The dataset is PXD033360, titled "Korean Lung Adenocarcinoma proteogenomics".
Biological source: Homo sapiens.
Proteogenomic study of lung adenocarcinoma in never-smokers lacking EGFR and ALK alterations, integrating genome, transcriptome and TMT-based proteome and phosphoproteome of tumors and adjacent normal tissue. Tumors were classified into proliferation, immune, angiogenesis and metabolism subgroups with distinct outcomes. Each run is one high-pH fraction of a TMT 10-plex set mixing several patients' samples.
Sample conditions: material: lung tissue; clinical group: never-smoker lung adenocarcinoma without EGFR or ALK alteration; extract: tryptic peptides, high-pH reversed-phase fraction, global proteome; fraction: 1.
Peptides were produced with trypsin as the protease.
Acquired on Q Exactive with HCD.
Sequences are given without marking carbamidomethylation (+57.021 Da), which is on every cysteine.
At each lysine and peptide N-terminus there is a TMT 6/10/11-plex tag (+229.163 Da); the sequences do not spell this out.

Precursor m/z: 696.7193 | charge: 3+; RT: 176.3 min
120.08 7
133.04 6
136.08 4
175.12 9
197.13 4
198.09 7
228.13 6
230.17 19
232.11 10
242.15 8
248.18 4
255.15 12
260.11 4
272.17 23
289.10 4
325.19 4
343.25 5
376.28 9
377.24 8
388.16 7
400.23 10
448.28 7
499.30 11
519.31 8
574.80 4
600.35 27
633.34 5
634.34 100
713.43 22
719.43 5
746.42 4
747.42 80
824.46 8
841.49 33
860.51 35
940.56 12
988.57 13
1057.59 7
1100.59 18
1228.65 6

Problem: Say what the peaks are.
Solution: 120.08 (imm(F)); 133.04 (imm(C(cam))); 175.12 (y1); 228.13 (int. VQ); 230.17 (intact tag); 232.11 (int. CV-CO); 242.15 (int. LQ); 255.15 (y2-NH3); 260.11 (int. CV); 272.17 (y2); 289.10 (int. QC); 325.19 (int. VQP); 377.24 (b1); 388.16 (int. QCV); 400.23 (y3); 448.28 (b2); 499.30 (y4); 519.31 (b3); 600.35 (y5); 634.34 (b4); 713.43 (y6); 719.43 (a5); 747.42 (b5); 824.46 (y7-NH3); 841.49 (y7); 860.51 (b6); 940.56 (y8); 988.57 (b7); 1100.59 (y9); 1228.65 (y10)

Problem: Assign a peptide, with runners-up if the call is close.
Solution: FAADLLQCVQLTVQPR (confidence 99%)